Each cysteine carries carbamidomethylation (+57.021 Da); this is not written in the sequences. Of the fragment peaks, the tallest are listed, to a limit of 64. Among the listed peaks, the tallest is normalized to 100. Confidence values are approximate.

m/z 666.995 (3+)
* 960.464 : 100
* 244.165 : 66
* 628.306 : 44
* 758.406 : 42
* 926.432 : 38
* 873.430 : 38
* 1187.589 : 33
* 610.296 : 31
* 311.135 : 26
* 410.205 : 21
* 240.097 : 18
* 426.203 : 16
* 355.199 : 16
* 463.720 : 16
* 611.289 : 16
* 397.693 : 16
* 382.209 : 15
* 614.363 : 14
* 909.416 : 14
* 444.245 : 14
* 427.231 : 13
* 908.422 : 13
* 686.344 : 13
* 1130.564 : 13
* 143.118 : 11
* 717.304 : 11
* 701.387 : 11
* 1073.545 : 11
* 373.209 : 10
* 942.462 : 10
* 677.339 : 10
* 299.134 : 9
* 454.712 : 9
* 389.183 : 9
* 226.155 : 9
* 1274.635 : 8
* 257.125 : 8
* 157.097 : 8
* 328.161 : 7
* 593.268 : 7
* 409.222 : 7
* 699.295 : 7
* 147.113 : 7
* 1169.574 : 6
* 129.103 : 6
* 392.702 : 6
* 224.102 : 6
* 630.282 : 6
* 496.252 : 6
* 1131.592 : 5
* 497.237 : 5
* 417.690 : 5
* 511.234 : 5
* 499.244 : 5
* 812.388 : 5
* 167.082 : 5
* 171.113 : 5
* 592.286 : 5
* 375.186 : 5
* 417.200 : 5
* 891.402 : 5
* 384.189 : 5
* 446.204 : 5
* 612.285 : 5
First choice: QQAVSNPSGGLSDGSGLAEPK - confident, 99%
Mods: none | Intensity explained: 76% | Backbone bonds with an ion: 16 of 20 | From protein: glucan 1,4-alpha-glucosidase (AO090003000321, Q2ULP9) | Protein positions: 115-135 | Organism: Aspergillus oryzae
Interpreted peaks:
- y(1) +K, 147.113
- y(2) +P, 244.165
- y(3) +E, 373.209
- y(4) +A, 444.245
- y(7) +SGL, 701.387
- y(8) +G, 758.406
- y(9) +D, 873.430
- y(10) +S, 960.464
- y(11) +L, 1073.545
- y(12) +G, 1130.564
- y(13) +G, 1187.589
- y(14) +S, 1274.635
- y(15)^2+ +P, 686.344
- b(2) +QQ, 257.125
- b(3) +A, 328.161
- b(4) +V, 427.231
- b(6) +SN, 628.306
- b(8) +PS, 812.388
- b(10) +GG, 926.432
- y(1)-H2O, 129.103
- y(2)-H2O, 226.155
- y(3)-H2O, 355.199
- y(10)-H2O, 942.462
- y(13)-H2O, 1169.574
- y(15)-H2O^2+, 677.339
- b(2)-NH3, 240.097
- b(3)-NH3, 311.135
- b(4)-H2O, 409.222
- b(4)-NH3, 410.205
- b(5)-H2O, 496.252
- b(5)-NH3, 497.237
- b(6)-H2O, 610.296
- b(10)-H2O, 908.422
- b(10)-NH3, 909.416
- internal AV-CO, 143.118
- internal AV, 171.113
- internal SNP, 299.134

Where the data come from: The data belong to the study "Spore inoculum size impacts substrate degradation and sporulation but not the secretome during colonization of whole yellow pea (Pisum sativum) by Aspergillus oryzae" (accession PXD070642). The study's record names Lathyrus oleraceus and Aspergillus oryzae RIB40. Conditions of this sample: material: aqueous extract of colonized pea; time: 7 days; medium: whole yellow pea (solid-state fermentation). Enzymatic digestion was performed using trypsin. For these measurements the instrument was Orbitrap Exploris 480.